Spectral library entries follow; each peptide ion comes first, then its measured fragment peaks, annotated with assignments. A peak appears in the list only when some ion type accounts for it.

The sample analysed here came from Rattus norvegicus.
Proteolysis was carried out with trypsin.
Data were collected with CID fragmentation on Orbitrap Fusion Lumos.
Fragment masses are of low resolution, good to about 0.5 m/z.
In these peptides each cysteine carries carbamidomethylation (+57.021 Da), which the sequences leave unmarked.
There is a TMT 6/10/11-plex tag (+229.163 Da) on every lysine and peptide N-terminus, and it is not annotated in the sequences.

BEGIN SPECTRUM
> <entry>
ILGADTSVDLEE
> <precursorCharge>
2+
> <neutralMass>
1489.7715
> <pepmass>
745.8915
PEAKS
986.6 / 100 "b8"
736.9 / 88 "p-H2O²⁺"
1214.6 / 84 "b10"
1101.6 / 45 "b9"
505.3 / 30 "y4"
800.5 / 18 "b6"
259.0 / 18 "y2-H2O"
887.4 / 18 "b7"
699.5 / 11 "b5"
277.1 / 11 "y2"
1148.5 / 10 "y11"
343.3 / 10 "b1"
888.3 / 9 "b7+i"
968.5 / 8 "b8-H2O"
END SPECTRUM
Est. probability: 0.99

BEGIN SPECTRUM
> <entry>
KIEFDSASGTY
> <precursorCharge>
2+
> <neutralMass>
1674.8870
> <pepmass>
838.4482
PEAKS
546.3 / 100 "b5²⁺"
747.9 / 78 "b10²⁺"
697.4 / 43 "b9²⁺"
668.9 / 40 "b8²⁺"
625.4 / 34 "b7²⁺"
1091.7 / 19 "b5"
589.9 / 19 "b6²⁺"
688.3 / 17 "b9-H2O²⁺"
1249.8 / 16 "b7"
659.9 / 15 "b8-H2O²⁺"
700.4 / 9 "b2"
587.4 / 8 "b1"
1178.7 / 7 "b6"
1336.8 / 5 "b8"
701.4 / 5 "b2+i"
1071.5 / 4 "y10-H2O"
1393.8 / 4 "b9"
409.2 / 3 "y4-H2O"
1231.7 / 3 "b7-H2O"
END SPECTRUM
Est. probability: 0.99

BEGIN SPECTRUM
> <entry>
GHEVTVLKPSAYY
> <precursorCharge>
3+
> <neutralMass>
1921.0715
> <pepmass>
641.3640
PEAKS
662.0 / 100 "b8²⁺"
600.3 / 31 "y5"
581.1 / 12 "b12³⁺"
601.2 / 6 "y5+i"
789.4 / 6 "b11²⁺"
417.8 / 6 "b6-H2O²⁺"
957.5 / 4 "y6"
426.9 / 3 "b6²⁺"
483.3 / 3 "b7²⁺"
753.9 / 3 "b10²⁺"
1070.6 / 3 "y7"
871.0 / 2 "b12²⁺"
345.2 / 2 "y2"
852.5 / 1 "b6"
958.5 / 1 "y6+i"
1071.6 / 1 "y7+i"
END SPECTRUM
Est. probability: 0.99

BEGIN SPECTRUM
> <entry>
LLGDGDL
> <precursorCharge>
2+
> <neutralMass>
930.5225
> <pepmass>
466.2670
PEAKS
457.2 / 100 "p-H2O²⁺"
685.4 / 16 "b5"
513.3 / 16 "b3"
419.2 / 11 "y4"
247.1 / 8 "y2"
628.3 / 7 "b4"
304.2 / 4 "y3"
401.2 / 3 "y4-H2O"
END SPECTRUM
Est. probability: 0.90